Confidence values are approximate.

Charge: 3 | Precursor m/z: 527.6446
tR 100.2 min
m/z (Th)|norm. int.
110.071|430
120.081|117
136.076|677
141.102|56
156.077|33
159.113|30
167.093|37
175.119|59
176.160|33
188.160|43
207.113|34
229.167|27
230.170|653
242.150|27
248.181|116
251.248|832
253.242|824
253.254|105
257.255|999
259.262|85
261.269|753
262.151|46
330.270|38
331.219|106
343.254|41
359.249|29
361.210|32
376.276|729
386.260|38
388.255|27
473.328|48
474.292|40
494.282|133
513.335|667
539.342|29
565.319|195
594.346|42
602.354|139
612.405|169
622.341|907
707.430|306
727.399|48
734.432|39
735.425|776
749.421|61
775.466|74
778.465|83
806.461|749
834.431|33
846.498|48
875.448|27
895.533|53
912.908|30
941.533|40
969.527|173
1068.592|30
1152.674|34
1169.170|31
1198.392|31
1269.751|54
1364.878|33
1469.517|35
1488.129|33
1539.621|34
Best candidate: [TMT6plex]-TYAGLAYVHK[TMT6plex] (prob. 75%)
Neutral mass: 1579.912 Da
Identified fragments:
376.276  y1
513.335  y2
612.405  y3
775.466  y4
846.498  y5
331.219  b1
494.282  b2
565.319  b3
622.341  b4
735.425  b5
806.461  b6
969.527  b7
1068.592  b8
359.249  y1-NH3
594.346  a4
707.430  a5
778.465  a6
941.533  a7
242.150  int(AGL)
110.071  imm(H)
136.076  imm(Y)
230.170  intact tag

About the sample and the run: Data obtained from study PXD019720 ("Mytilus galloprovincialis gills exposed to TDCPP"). Origin (species): Mytilus galloprovincialis. Recorded for this sample: run type: fraction series; material: gills; mixed conditions: control, solvent control (acetone) and TDCPP 10 µg/L at 7 and 28 days; extract: high pH reversed-phase peptide fraction; fraction: fraction 6. Digestion protease: trypsin. The instrument in this experiment was LTQ Orbitrap Elite.